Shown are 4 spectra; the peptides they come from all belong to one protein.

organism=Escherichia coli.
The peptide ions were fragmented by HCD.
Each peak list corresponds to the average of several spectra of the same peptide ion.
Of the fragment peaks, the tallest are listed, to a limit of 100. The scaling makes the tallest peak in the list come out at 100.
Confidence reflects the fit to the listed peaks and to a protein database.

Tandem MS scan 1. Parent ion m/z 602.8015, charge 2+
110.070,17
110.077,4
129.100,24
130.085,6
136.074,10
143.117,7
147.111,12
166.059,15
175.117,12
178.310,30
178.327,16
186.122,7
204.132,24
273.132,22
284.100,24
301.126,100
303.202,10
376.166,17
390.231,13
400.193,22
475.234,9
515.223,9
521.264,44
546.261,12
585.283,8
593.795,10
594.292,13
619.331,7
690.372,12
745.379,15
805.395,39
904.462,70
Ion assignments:
| m/z | ion |
|---|---|
| 147.111 | y1 |
| 204.132 | y2 |
| 303.202 | y3 |
| 390.231 | y4 |
| 619.331 | y6 |
| 690.372 | y7 |
| 805.395 | y8 |
| 904.462 | y9 |
| 521.264 | y10(2+) |
| 301.126 | b2 |
| 400.193 | b3 |
| 515.223 | b4 |
| 129.100 | y1-H2O |
| 130.085 | y1-NH3 |
| 186.122 | y2-H2O |
| 273.132 | a2 |
| 593.795 | precursor-H2O(2+) |
| 110.070 | imm. H |
| 136.074 | imm. Y |
| 594.292 | precursor-H2O(2+) iso1 |
Hits:
1. YHVDATQSVGK [99%]

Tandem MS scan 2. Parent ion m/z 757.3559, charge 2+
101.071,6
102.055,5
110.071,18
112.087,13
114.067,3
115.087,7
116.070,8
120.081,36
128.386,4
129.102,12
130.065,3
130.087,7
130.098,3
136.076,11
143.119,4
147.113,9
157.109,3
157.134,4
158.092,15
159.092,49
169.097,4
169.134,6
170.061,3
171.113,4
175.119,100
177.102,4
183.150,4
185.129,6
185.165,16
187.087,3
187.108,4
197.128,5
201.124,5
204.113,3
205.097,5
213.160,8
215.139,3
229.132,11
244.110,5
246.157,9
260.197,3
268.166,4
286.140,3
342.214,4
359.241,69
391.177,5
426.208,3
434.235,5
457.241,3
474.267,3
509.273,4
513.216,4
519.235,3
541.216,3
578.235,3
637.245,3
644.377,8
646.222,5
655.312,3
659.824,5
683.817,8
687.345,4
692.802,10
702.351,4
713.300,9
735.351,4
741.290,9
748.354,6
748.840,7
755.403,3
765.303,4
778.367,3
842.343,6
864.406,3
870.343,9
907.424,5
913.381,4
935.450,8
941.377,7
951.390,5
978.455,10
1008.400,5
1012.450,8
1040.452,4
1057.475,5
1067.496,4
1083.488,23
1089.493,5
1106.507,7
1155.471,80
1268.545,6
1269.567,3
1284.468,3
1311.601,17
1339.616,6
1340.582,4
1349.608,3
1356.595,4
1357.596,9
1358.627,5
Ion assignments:
| m/z | ion |
|---|---|
| 175.119 | y1 |
| 246.157 | y2 |
| 359.241 | y3 |
| 474.267 | y4 |
| 644.377 | y6 |
| 655.312 | y11(2+) |
| 683.817 | y12(2+) |
| 205.097 | b2 |
| 391.177 | b3 |
| 519.235 | b4 |
| 741.290 | b6 |
| 870.343 | b7 |
| 941.377 | b8 |
| 1040.452 | b9 |
| 1155.471 | b10 |
| 1268.545 | b11 |
| 157.109 | y1-H2O |
| 158.092 | y1-NH3 |
| 229.132 | y2-NH3 |
| 342.214 | y3-NH3 |
| 457.241 | y4-NH3 |
| 755.403 | y7-H2O |
| 907.424 | y8-NH3 |
| 978.455 | y9-NH3 |
| 1106.507 | y10-NH3 |
| 1349.608 | y12-NH3 |
| 187.087 | b2-H2O |
| 177.102 | a2 |
| 713.300 | a6 |
| 842.343 | a7 |
| 913.381 | a8 |
| 1012.450 | a9 |
| 748.354 | precursor-H2O(2+) |
| 748.840 | precursor-NH3(2+) |
| 143.119 | int(AV-CO) |
| 157.134 | int(IA-CO) |
| 171.113 | int(AV) |
| 185.129 | int(IA) |
| 244.110 | int(GW) |
| 286.140 | int(AVD) |
| 101.071 | imm. Q |
| 102.055 | imm. E |
| 112.087 | imm. R-NH3 |
| 120.081 | imm. F |
| 159.092 | imm. W |
| 1269.567 | b11 iso1 |
Hits:
1. FGWQAEEAVDIAR and a sodium ion in place of a proton (+21.982 Da), position not fixed by the fragments [99%]

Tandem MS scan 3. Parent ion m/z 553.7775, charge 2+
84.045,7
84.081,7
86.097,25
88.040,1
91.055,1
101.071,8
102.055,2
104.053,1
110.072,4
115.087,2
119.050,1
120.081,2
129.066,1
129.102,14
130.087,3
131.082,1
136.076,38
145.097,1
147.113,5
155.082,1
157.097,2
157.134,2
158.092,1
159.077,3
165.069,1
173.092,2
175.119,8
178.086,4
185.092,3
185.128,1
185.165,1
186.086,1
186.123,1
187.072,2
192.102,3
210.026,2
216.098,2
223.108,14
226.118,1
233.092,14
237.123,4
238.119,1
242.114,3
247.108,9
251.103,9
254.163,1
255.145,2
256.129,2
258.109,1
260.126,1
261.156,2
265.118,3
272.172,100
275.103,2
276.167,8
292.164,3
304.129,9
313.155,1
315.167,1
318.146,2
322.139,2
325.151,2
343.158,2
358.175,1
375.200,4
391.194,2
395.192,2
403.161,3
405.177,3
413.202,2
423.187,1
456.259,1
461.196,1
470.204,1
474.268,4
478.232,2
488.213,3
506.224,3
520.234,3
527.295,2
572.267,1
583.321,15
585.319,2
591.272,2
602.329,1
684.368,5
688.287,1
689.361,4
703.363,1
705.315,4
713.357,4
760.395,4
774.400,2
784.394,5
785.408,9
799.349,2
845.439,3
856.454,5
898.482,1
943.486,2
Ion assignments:
| m/z | ion |
|---|---|
| 175.119 | y1 |
| 272.172 | y2 |
| 583.321 | y5 |
| 292.164 | y5(2+) |
| 684.368 | y6 |
| 785.408 | y7 |
| 856.454 | y8 |
| 943.486 | y9 |
| 251.103 | b2 |
| 322.139 | b3 |
| 423.187 | b4 |
| 158.092 | y1-NH3 |
| 254.163 | y2-H2O |
| 255.145 | y2-NH3 |
| 233.092 | b2-H2O |
| 304.129 | b3-H2O |
| 405.177 | b4-H2O |
| 506.224 | b5-H2O |
| 223.108 | a2 |
| 395.192 | a4 |
| 131.082 | int(SA-CO) |
| 145.097 | int(AT-CO) |
| 155.082 | int(AT-H2O) |
| 159.077 | int(SA) |
| 173.092 | int(AT) |
| 242.114 | int(SAT-H2O) |
| 260.126 | int(SAT) |
| 413.202 | int(TPVD) |
| 88.040 | imm. D |
| 136.076 | imm. Y |
Hits:
1. YSATTPVDPR [99%]

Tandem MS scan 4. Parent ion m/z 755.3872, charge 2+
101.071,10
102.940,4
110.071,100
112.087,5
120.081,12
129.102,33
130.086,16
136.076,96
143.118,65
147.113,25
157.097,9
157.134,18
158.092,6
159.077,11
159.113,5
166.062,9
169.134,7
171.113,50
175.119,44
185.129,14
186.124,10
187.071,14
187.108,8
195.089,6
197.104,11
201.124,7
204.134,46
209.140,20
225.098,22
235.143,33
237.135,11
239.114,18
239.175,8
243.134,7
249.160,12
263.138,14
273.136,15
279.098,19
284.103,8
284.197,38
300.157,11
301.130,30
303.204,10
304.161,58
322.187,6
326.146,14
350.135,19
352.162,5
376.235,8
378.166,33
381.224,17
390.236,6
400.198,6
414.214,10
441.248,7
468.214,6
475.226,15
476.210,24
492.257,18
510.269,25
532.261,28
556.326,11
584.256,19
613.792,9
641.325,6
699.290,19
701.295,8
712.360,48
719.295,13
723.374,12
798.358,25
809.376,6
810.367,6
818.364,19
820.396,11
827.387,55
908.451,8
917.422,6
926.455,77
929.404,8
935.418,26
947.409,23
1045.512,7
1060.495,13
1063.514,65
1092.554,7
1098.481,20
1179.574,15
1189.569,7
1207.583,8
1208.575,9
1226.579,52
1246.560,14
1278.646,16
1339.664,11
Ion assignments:
| m/z | ion |
|---|---|
| 147.113 | y1 |
| 204.134 | y2 |
| 303.204 | y3 |
| 390.236 | y4 |
| 827.387 | y8 |
| 926.455 | y9 |
| 1063.514 | y10 |
| 532.261 | y10(2+) |
| 1226.579 | y11 |
| 613.792 | y11(2+) |
| 1339.664 | y12 |
| 171.113 | b2 |
| 284.197 | b3 |
| 820.396 | b7 |
| 1207.583 | b11 |
| 129.102 | y1-H2O |
| 130.086 | y1-NH3 |
| 186.124 | y2-H2O |
| 187.108 | y2-NH3 |
| 809.376 | y8-H2O |
| 810.367 | y8-NH3 |
| 908.451 | y9-H2O |
| 1045.512 | y10-H2O |
| 1208.575 | y11-H2O |
| 1189.569 | b11-H2O |
| 143.118 | a2 |
| 1179.574 | a11 |
| 157.097 | int(VG) |
| 209.140 | int(HV-CO) |
| 237.135 | int(HV) |
| 273.136 | int(YH-CO) |
| 301.130 | int(YH) |
| 400.198 | int(YHV) |
| 414.214 | int(IYH) |
| 101.071 | imm. Q |
| 110.071 | imm. H |
| 136.076 | imm. Y |
Hits:
1. GIIYHVDATQSVGK with a sodium ion in place of a proton (+21.982 Da) (unlocalised) [99%]

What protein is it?
Cysteine desulfurase IscS (iscS, P0A6B7).

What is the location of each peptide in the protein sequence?
YSATTPVDPR (9-18), FGWQAEEAVDIAR (43-55), GIIYHVDATQSVGK (174-187), YHVDATQSVGK (177-187).

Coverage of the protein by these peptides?
9%, that is 37 of 404 residues.